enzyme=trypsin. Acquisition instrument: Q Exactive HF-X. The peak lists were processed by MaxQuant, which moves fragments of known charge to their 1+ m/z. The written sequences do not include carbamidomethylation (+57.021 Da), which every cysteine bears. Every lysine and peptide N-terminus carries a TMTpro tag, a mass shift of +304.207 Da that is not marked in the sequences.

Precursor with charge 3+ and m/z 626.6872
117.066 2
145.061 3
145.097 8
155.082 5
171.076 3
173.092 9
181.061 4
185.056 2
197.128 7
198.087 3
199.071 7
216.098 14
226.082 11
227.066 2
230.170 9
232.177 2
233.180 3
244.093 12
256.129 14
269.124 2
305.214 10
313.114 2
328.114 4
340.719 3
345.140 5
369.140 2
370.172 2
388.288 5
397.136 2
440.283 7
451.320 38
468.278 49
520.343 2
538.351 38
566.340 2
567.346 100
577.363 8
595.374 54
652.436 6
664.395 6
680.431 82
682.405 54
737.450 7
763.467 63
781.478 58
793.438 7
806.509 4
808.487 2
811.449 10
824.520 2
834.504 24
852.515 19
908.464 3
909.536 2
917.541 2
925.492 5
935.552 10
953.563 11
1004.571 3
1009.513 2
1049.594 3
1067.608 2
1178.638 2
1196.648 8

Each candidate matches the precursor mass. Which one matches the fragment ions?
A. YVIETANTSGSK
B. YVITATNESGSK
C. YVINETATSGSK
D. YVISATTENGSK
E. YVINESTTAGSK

Pick B, YVITATNESGSK. Match counts for b and y ions: 8 for A, 14 for B, 8 for C, 6 for D and 6 for E.

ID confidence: 0.99
Peak assignments:
mz,ion
117.066,int(SG-28)
145.061,int(SG)
145.097,int(TA-28)
155.082,int(TA-18)
173.092,int(TA)
198.087,int(TN-18)
216.098,int(TN)
226.082,int(NE-18)
244.093,int(NE)
305.214,cleaved tag
345.140,int(TNE)
440.283,a1
451.320,y1
468.278,b1
520.343,y2-18
538.351,y2
567.346,b2
577.363,y3-18
595.374,y3
652.436,a3
664.395,y4-18
680.431,b3
682.405,y4
763.467,b4-18
781.478,b4
793.438,y5-18
811.449,y5
824.520,a5
834.504,b5-18
852.515,b5
908.464,y6-17
925.492,y6
935.552,b6-18
953.563,b6
1009.513,y7-17
1049.594,b7-18
1067.608,b7
1178.638,b8-18
1196.648,b8